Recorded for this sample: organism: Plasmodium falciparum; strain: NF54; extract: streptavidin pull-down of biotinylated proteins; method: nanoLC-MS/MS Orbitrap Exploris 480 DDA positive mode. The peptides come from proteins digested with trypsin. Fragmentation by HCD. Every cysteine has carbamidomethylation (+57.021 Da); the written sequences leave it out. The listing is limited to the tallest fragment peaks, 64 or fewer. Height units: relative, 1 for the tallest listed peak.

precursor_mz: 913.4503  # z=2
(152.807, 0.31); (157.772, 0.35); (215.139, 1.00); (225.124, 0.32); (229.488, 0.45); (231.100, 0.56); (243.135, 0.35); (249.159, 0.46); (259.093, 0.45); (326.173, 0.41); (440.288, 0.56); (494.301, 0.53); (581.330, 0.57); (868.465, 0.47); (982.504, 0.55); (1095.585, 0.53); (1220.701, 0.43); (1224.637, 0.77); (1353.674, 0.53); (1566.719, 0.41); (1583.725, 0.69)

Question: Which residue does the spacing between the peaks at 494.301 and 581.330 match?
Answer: The gap comes to 87.029. The residue that fits is serine (S), residue mass 87.032.

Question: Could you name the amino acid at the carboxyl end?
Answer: Lysine, written K.

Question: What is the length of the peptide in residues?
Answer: Peptide length = 15 residues.

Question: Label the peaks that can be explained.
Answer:
| m/z | ion |
|---|---|
| 494.301 | y4 |
| 581.330 | y5 |
| 868.465 | y7 |
| 982.504 | y8 |
| 1095.585 | y9 |
| 1224.637 | y10 |
| 1353.674 | y11 |
| 243.135 | b2 |
| 1566.719 | b13 |
| 225.124 | b2-H2O |
| 326.173 | b3-H2O |
| 215.139 | a2 |
| 231.100 | internal-TE |
| 259.093 | internal-EE |

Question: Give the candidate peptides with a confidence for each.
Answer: EITEEELNTWSSFLK [0.99]

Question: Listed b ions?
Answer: b2 and b13.

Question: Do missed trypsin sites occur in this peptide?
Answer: Zero.

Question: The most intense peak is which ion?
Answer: The annotation at m/z 215.139 is a2, which stands for the first 2 residues (EI), charge 1+, minus CO.

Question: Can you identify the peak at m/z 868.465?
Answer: The m/z 868.465 peak is y7, meaning the last 7 residues (TWSSFLK), charge 1+.